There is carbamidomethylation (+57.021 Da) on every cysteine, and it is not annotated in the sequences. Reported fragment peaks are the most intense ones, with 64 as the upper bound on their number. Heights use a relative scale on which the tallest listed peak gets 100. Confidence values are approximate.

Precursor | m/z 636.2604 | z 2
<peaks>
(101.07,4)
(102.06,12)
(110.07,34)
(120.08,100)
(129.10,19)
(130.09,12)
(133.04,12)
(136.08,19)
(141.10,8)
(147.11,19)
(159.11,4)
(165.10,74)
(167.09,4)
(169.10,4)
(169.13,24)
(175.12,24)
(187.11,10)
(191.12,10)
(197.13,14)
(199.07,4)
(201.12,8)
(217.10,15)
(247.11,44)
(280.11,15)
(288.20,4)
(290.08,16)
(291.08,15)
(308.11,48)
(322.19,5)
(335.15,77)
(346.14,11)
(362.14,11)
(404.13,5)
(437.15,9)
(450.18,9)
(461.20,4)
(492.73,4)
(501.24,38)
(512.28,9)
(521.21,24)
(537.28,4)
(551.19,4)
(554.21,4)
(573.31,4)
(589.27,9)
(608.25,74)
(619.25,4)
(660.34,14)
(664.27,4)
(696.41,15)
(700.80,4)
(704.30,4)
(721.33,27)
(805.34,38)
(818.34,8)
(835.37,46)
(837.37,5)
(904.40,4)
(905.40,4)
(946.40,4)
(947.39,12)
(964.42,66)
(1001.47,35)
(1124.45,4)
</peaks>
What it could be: {"FCENLSADCR": "99%"}
Calculated monoisotopic mass: 1270.5071 Da | Error: -0.6 ppm | Intensity explained: 51% | Order taken from the database: none
Interpreted peaks:
- y1, 175.12
- y2, 335.15
- y3, 450.18
- y4, 521.21
- y5, 608.25
- y6, 721.33
- y7, 835.37
- y8, 964.42
- y9, 1124.45
- b2, 308.11
- b3, 437.15
- b4, 551.19
- b5, 664.27
- y8-H2O, 946.40
- y8-NH3, 947.39
- y9-NH3²⁺, 554.21
- a2, 280.11
- int. LS, 201.12
- int. CE, 290.08
- int. CEN, 404.13
- imm E, 102.06
- imm F, 120.08
- imm C(cam), 133.04

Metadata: This one is from Homo sapiens. The sample: run type: fraction series; strain: Hep3B; material: cells; health: hepatocellular carcinoma; method: Q Exactive, data-dependent LC-MS/MS; fraction: fraction 22. Tandem mass spectra were obtained by HCD.